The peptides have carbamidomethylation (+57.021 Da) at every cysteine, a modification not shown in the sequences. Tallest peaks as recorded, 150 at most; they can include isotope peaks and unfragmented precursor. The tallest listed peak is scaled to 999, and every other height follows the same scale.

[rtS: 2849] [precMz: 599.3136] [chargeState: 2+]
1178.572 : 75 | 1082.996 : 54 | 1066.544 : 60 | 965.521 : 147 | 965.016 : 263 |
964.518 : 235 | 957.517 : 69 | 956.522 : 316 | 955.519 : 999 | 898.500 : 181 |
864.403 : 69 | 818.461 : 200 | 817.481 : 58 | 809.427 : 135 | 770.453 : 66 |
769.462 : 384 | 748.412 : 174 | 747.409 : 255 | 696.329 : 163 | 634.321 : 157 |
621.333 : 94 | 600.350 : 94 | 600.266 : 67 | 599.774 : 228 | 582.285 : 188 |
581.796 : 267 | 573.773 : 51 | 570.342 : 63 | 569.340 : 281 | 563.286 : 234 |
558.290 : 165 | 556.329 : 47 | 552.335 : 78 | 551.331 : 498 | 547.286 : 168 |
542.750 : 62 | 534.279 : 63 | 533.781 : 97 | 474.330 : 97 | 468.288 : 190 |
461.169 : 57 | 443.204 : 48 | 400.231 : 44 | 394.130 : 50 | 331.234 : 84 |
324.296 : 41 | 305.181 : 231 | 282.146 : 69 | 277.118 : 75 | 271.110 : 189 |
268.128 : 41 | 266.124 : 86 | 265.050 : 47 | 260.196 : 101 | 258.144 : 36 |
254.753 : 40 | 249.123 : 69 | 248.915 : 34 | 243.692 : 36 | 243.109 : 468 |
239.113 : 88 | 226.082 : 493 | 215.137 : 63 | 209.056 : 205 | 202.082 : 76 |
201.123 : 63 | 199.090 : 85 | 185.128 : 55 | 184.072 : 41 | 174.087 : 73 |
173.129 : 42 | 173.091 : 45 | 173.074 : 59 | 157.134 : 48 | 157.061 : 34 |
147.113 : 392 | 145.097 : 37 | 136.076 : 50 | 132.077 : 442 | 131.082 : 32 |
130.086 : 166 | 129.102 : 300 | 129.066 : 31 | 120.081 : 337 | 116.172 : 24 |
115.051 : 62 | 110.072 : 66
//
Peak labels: 147.113 is y(1) +K, 260.196 is y(2) +L, 331.234 is y(3) +A, 468.288 is y(4) +H, 569.340 is y(5) +T, 769.462 is y(7) +SI, 898.500 is y(8) +E, 955.519 is y(9) +G, 243.109 is b(2) +NQ, 129.102 is y(1)-H2O, 130.086 is y(1)-NH3, 551.331 is y(5)-H2O, 1066.544 is y(10)-NH3, 533.781 is y(10)-NH3 2+, 226.082 is b(2)-NH3, 157.134 is int(AL-CO), 173.129 is int(SI-CO), 185.128 is int(AL), 201.123 is int(SI), 215.137 is int(IT), 239.113 is int(TH), 110.072 is imm H, 534.279 is y(10)-NH3 2+ 13C, 552.335 is y(5)-H2O 13C, 570.342 is y(5) 13C, 956.522 is y(9) 13C
Ranked matches:
#1 NQGESITHALK (very high, 99%)
Modifications: none; Molecular formula: C50H84N16O18; Precursor error: -1.9 ppm; Matched intensity: 46%; Organism: Homo sapiens; Residues the ladder does not order: N1-Q2, S5-I6

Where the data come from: The specimen is from Homo sapiens. Fragmentation method: HCD.